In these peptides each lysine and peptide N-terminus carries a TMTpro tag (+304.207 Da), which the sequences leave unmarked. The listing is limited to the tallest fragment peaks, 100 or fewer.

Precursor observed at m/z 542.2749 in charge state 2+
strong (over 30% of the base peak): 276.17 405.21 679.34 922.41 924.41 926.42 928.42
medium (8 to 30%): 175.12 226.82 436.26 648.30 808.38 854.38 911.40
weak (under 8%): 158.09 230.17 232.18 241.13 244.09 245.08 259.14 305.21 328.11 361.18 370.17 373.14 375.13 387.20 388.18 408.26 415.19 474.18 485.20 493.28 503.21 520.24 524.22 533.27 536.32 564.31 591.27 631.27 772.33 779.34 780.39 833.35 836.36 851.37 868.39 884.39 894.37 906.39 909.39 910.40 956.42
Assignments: y2 276.17; y3 405.21; b4 679.34; b5 808.38; y1 175.12; b1 436.26; y6 648.30; y2-17 259.14; b3 564.31; b2 493.28; a5 780.39; y1-17 158.09; a1 408.26; y3-18 387.20; y4-17 503.21; a3 536.32; y4 520.24; internal-GAD 244.09; tag ion 305.21; y6-17 631.27; precursor-18(2+) 533.27; y3-17 388.18; y5 591.27; internal-DE 245.08; internal-GADE 373.14
Top hit: MGADETR - near certain
Modified residues: only the fixed ones
Observed mass: 1082.535 Da

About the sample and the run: The protease used was trypsin. Acquisition instrument: Orbitrap Fusion Lumos.